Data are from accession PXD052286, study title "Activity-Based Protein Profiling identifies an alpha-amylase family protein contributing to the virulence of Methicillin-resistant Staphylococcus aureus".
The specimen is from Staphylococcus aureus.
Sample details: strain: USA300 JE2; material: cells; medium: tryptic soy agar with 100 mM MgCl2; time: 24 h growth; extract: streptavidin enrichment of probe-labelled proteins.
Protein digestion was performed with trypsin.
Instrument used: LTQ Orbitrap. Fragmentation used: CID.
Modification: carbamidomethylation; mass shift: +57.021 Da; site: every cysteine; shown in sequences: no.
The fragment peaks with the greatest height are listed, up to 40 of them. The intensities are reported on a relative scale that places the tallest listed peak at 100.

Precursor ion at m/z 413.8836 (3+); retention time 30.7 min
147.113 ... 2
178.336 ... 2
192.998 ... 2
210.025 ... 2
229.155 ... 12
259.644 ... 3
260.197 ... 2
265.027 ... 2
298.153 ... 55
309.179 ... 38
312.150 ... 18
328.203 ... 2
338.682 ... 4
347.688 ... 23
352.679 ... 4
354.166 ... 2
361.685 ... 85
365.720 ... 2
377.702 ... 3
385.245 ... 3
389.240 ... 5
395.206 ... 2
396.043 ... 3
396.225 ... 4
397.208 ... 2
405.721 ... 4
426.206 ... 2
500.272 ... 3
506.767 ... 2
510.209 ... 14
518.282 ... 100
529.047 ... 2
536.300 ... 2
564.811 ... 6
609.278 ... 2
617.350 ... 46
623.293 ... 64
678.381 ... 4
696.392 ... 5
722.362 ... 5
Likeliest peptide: AHWDIVEELK
Posterior probability: 0.99
Close rivals: nothing close
Modifications: none
Formula: C57H86N14O17
Calculated monoisotopic mass: 1238.6295 Da
Error: -0.5 ppm
Cleavages seen: 6 of 9
Source protein: Serine--tRNA ligase (serS, P61083)
Position in protein: 139-148
Order not shown by the fragments: A1-D4
Matched peaks:
y1 147.113
y4^2+ 259.644
y2 260.197
y5^2+ 309.179
b5^2+ 312.150
b6-H2O^2+ 352.679
b6^2+ 361.685
y6^2+ 365.720
y3 389.240
b7^2+ 426.206
y4-H2O 500.272
b4 510.209
y4 518.282
y5 617.350
b5 623.293
b6 722.362